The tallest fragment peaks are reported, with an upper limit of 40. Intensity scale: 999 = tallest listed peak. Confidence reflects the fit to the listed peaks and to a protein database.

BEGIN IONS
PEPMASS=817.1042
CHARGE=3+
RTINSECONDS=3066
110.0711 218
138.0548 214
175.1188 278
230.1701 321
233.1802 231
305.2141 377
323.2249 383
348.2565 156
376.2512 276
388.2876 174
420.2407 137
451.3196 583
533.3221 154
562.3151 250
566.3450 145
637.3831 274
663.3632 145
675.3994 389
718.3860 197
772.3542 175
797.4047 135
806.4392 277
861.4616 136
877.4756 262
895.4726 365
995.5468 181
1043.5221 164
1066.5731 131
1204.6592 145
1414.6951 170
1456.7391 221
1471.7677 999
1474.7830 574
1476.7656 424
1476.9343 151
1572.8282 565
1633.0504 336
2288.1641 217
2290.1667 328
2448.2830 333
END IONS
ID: [+304.2071]-DAALMAPGVDK[+304.2071]PQQEDR
Certainty: 99%
Elemental formula: C92[13C]14H175N25[15N]4O34S | Precursor mass error: -0.8 ppm | Intensity explained: 26% | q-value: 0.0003 | Protein match: Protein cordon-bleu (Cobl, D3ZUI5) | Position in protein: 1054-1070 | Species: Rattus norvegicus | Neutral mass: 2448.291 Da | Residues whose order the peaks leave open: P7-D10, P12-D16
Peak annotations:
y11 1572.8282
b4 675.3994
whole tag 305.2141
y1 175.1188
b5 806.4392
b6 877.4756
b3 562.3151
y6 772.3542
y7 1204.6592
b1 420.2407

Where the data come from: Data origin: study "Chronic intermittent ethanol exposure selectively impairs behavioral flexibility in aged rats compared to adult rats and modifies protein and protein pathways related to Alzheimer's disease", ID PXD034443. This sample is of Rattus norvegicus origin. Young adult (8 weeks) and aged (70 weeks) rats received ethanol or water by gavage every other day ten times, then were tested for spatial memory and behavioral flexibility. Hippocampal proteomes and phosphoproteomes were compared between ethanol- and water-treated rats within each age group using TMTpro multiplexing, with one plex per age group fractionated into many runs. Conditions of this sample: material: hippocampus; time: aged (70 weeks old at start); tmt mix: ethanol gavage and water gavage rats; fraction: 22. Enzyme used for proteolysis: trypsin. The mass spectrometer was Q Exactive HF.